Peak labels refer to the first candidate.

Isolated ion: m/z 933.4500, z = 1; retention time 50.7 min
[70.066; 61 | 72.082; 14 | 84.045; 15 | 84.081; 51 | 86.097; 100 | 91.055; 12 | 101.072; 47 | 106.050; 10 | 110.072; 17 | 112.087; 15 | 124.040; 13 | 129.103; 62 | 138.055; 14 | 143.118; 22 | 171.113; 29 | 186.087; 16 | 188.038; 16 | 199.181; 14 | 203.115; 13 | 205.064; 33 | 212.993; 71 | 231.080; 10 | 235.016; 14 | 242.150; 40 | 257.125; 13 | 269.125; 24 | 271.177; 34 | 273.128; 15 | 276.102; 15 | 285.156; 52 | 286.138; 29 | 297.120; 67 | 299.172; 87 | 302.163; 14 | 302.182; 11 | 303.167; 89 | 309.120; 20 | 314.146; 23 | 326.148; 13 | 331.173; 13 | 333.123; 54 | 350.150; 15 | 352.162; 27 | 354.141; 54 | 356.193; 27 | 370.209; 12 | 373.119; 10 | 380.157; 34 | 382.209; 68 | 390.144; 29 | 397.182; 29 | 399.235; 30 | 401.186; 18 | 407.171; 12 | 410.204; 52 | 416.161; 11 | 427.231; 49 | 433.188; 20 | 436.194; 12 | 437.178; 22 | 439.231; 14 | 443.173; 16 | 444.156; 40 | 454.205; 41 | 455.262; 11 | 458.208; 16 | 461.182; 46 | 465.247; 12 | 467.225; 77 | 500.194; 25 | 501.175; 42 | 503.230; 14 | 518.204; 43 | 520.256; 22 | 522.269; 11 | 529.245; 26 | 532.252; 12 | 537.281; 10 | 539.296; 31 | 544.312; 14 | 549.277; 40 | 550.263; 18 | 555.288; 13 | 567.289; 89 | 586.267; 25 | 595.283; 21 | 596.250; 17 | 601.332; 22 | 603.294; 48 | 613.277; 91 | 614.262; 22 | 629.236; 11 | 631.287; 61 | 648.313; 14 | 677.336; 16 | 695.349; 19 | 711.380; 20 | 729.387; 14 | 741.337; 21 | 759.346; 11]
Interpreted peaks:
  303.167 y3
  544.312 y6
  601.332 y7
  729.387 y8
  205.064 b2
  333.123 b3
  390.144 b4
  461.182 b5
  518.204 b6
  631.287 b7
  759.346 b8
  285.156 y3-H2O
  269.125 b3-CH4SO
  326.148 b4-CH4SO
  397.182 b5-CH4SO
  443.173 b5-H2O
  444.156 b5-NH3
  454.205 b6-CH4SO
  500.194 b6-H2O
  501.175 b6-NH3
  567.289 b7-CH4SO
  613.277 b7-H2O
  614.262 b7-NH3
  695.349 b8-CH4SO
  741.337 b8-H2O
  433.188 a5
  603.294 a7
  186.087 internal GAG
  242.150 internal AGI
  257.125 internal QGA
  299.172 internal GIQ
  314.146 internal QGAG
  356.193 internal GIQG
  370.209 internal AGIQ
  72.082 V immonium
  84.045 Q-NH3 immonium
  86.097 L/I immonium
  101.072 Q immonium
Suggested sequence: GM[Oxidation]QGAGIQGV (99%)
Modified residues: oxidation on M2; Calculated monoisotopic mass: 932.4386 Da; Mass error: +4.5 ppm; Backbone bonds with an ion: 7 of 9; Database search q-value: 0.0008; Protein match: Cleavage stimulation factor subunit 2 tau variant (CSTF2T, Q9H0L4); Protein positions: 527-536; Protein's organism: Homo sapiens; Measured neutral mass: 932.443 Da

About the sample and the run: organism=Homo sapiens. Recorded for this sample: strain: HAP1; material: cultured cells; extract: HLA class I immunopeptides (W6/32 immunoprecipitation). Data were acquired on peptides that had not been treated with a protease. Acquisition details: instrument Q Exactive HF, fragmentation HCD.